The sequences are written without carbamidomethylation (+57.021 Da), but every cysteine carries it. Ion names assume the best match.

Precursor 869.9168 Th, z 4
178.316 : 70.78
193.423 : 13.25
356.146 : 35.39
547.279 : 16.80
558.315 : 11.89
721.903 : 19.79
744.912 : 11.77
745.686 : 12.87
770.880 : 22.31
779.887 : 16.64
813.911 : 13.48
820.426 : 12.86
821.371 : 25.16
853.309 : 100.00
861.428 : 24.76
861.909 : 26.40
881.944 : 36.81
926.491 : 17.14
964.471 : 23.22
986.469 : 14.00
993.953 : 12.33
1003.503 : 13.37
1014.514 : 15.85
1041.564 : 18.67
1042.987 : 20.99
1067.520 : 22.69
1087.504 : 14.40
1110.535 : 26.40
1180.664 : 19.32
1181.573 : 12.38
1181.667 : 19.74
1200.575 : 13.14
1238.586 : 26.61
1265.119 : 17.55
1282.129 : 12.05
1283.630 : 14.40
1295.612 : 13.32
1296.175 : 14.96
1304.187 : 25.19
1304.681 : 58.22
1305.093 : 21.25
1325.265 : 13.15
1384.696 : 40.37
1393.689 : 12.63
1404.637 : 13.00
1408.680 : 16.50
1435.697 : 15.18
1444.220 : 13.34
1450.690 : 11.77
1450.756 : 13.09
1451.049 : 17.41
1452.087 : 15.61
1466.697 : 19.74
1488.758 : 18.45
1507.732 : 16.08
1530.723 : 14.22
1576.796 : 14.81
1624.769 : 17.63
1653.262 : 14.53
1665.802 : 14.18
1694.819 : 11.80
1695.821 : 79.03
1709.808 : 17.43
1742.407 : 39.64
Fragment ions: 1435.697 z12, 1042.987 z17++, 1408.680 z23++, 986.469 b8, 547.279 c4, 1003.503 c8, 1393.689 c11, 1507.732 c12, 964.471 c15++
Proposed peptide: RNMQDLVEDFKNKYEDEINKRTTAENEF
Confidence in the match: probable, 90%
Calculated mass: 3475.6314 Da
Precursor mass error: +1.9 ppm
Intensity explained: 11%
Backbone bonds with an ion: 7 of 27
Protein's organism: Homo sapiens
Measured neutral mass: 3475.638 Da
Stretches of unproven order: R1-Q4, L6-E8, D9-K11, K13-E15, E17-F28

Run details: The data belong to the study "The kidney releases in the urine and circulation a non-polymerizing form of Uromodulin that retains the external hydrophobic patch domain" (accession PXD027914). Origin (species): Homo sapiens. The sample: method: Orbitrap Fusion Lumos, chymotrypsin digest, EThcD. The proteins underwent chymotrypsin digestion. Fragmentation | EThcD.